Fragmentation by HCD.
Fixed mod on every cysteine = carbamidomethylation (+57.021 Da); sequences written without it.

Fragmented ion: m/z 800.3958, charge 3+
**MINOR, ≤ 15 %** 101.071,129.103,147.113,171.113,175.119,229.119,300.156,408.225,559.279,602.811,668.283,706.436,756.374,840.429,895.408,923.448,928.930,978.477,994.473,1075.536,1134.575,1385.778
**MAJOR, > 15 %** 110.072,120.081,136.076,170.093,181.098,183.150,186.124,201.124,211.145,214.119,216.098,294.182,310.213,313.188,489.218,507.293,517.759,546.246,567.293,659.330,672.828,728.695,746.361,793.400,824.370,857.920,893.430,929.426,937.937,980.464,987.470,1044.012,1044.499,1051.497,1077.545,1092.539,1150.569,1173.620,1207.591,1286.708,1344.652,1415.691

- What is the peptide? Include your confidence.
  GGTPLVCEGLAHGVASFSLGPCGR, 99%

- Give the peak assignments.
  m/z 175.119: y1 +R
m/z 546.246: y5
m/z 659.330: y6 +L
m/z 746.361: y7 +S
m/z 893.430: y8 +F
m/z 980.464: y9 +S
m/z 1051.497: y10 +A
m/z 1150.569: y11 +V
m/z 1207.591: y12 +G
m/z 1344.652: y13 +H
m/z 672.828: y13++
m/z 1415.691: y14 +A
m/z 793.400: y16++ +GL
m/z 857.920: y17++ +E
m/z 937.937: y18++ +C
m/z 987.470: y19++ +V
m/z 1044.012: y20++ +L
m/z 1092.539: y21++ +P
m/z 728.695: y21+++
m/z 216.098: b3 +GGT
m/z 756.374: y15-NH3++
m/z 928.930: y18-H2O++
m/z 929.426: y18-NH3++
m/z 408.225: b5-H2O
m/z 507.293: b6-H2O
m/z 171.113: GL internal
m/z 183.150: PL-CO internal
m/z 201.124: SL internal
m/z 211.145: PL internal
m/z 300.156: EGL internal
m/z 310.213: PLV internal
m/z 110.072: immonium H
m/z 120.081: immonium F